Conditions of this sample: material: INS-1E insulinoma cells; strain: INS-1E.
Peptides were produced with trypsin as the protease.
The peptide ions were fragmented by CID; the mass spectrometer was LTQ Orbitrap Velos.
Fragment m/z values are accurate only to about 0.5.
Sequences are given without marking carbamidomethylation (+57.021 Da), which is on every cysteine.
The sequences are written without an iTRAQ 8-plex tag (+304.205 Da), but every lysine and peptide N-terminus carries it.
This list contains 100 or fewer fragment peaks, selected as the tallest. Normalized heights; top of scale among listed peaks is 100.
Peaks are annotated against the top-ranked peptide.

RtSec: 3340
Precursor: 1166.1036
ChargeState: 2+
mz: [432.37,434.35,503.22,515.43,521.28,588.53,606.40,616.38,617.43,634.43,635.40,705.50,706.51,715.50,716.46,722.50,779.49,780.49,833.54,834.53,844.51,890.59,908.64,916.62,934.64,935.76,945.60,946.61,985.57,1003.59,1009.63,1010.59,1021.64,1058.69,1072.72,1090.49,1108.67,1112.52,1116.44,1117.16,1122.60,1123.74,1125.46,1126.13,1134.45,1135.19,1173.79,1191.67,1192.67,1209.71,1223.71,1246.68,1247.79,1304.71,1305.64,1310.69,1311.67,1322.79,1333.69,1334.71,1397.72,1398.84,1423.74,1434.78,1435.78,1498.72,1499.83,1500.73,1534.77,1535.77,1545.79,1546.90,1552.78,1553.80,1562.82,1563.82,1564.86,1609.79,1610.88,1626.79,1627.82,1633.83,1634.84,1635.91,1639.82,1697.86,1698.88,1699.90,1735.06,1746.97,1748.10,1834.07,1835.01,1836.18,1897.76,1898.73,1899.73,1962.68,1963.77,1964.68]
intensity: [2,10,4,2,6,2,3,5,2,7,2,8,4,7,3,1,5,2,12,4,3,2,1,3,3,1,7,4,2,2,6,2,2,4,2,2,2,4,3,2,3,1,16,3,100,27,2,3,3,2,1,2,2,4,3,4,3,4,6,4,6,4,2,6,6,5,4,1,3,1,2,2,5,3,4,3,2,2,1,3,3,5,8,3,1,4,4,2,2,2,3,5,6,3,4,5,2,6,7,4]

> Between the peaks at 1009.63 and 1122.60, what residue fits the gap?
The residue mass of leucine or isoleucine (L/I) is 113.08, which matches the gap of 112.97.

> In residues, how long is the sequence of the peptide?
19 residues.

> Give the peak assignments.
432.37 [y4], 779.49 [y7 +SLM(ox)], 1009.63 [y9 +TE], 1122.60 [y10 +I], 1310.69 [y12 +ST], 1397.72 [y13 +S], 1498.72 [y14 +T], 1626.79 [y15 +Q], 1697.86 [y16 +A], 434.35 [b1 +E], 521.28 [b2 +S], 634.43 [b3 +L], 705.50 [b4 +A], 833.54 [b5 +Q], 934.64 [b6 +T], 1021.64 [b7 +S], 1108.67 [b8 +S], 1209.71 [b9 +T], 1322.79 [b10 +I], 1552.78 [b12 +TE], 890.59 [y8-H2O], 616.38 [b3-H2O], 916.62 [b6-H2O], 1003.59 [b7-H2O], 1191.67 [b9-H2O], 1304.71 [b10-H2O], 1534.77 [b12-H2O], 606.40 [a3], 617.43 [b3-H2O isotope], 635.40 [b3 isotope], 706.51 [b4 isotope], 780.49 [y7 isotope], 834.53 [b5 isotope], 935.76 [b6 isotope], 1010.59 [y9 isotope], 1123.74 [y10 isotope], 1305.64 [b10-H2O isotope], 1311.67 [y12 isotope], 1398.84 [y13 isotope], 1499.83 [y14 isotope], 1553.80 [b12 isotope], 1627.82 [y15 isotope], 1698.88 [y16 isotope]

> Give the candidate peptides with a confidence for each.
ESLAQTSSTITESLM(ox)GISR
P(correct): 99%